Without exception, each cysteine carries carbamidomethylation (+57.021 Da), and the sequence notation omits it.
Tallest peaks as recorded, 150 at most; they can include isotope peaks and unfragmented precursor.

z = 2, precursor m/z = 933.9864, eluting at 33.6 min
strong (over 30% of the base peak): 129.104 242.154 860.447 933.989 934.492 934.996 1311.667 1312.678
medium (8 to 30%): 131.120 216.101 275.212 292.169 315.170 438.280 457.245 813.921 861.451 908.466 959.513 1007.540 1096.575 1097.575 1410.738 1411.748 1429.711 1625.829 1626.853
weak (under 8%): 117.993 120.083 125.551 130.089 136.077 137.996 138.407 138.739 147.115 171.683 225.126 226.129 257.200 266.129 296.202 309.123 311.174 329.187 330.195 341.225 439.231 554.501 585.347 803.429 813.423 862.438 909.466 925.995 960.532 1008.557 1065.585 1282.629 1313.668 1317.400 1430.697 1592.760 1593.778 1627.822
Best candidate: IQSQVSQHVGSMFYKK
Estimated confidence: confident, 99%
Precursor error: +6.7 ppm; Matched intensity: 85%; Bonds covered: 12 of 15; Protein match: Sterile alpha motif domain-containing protein 7 (SAMD7, Q7Z3H4); Residues: 381-396; Organism: Homo sapiens; Precursor neutral mass: 1865.958 Da; Residues the ladder does not order: I1-Q2, S6-Q7, S11-M12
Identified fragments:
147.115 y1
275.212 y2
438.280 y3
585.347 y4
803.429 y6
860.447 y7
959.513 y8
1096.575 y9
1311.667 y11
1410.738 y12
1625.829 y14
813.423 y14(2+)
242.154 b2
329.187 b3
457.245 b4
908.466 b8
1007.540 b9
1282.629 b12
1429.711 b13
1592.760 b14
129.104 y1-H2O
130.089 y1-NH3
257.200 y2-H2O
225.126 b2-NH3
311.174 b3-H2O
439.231 b4-H2O
933.989 parent(2+)
216.101 int. QS
266.129 int. QH
292.169 int. YK
315.170 int. SQV
120.083 immonium F
136.077 immonium Y
861.451 y7+i
909.466 b8+i
934.492 parent(2+)+i
934.996 parent(2+)+2i
1097.575 y9+i
1312.678 y11+i
1411.748 y12+i

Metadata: The sample material stems from Homo sapiens. Digested with trypsin. Fragmentation: HCD.